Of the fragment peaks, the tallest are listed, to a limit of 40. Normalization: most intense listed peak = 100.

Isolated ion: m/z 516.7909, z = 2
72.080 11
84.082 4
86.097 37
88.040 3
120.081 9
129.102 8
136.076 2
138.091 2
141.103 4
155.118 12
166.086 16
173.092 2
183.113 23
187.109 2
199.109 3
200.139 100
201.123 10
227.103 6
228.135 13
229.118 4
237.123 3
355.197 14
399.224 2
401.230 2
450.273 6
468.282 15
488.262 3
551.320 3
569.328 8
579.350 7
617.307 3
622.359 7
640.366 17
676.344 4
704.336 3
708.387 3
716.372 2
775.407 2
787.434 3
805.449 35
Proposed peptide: NLPEKLTAF [99%]
Mods: none | Chemical formula: C48H77N11O14 | Monoisotopic mass: 1031.5651 Da | Precursor error: +2.0 ppm | Share of listed intensity explained: 71% | Cleavages seen: 5 of 8 | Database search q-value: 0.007 | Protein: Allograft inflammatory factor 1-like (AIF1L, Q9BQI0) | Measured neutral mass: 1031.567 Da | Residues the ladder does not order: N1-L2, K5-T7
Ion assignments: 84.082 [K-NH3 immonium], 86.097 [L/I immonium], 120.081 [F immonium], 166.086 [y1], 173.092 [internal TA], 199.109 [internal PE-CO], 200.139 [a2], 227.103 [internal PE], 228.135 [b2], 237.123 [y2], 355.197 [internal PEK], 468.282 [internal LPEK], 569.328 [internal PEKLT], 579.350 [y5], 640.366 [internal PEKLTA], 708.387 [y6], 787.434 [y7-H2O], 805.449 [y7]

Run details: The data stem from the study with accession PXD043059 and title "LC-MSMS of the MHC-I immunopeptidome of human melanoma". Derived from Homo sapiens. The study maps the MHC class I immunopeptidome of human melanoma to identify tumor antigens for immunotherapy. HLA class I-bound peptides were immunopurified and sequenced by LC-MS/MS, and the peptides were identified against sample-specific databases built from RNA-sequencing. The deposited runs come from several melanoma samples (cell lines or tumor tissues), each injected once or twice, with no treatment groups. Recorded for this sample: extract: MHC class I immunoprecipitated peptides. The experiment did not involve protease digestion of the sample. For these measurements the instrument was orbitrap.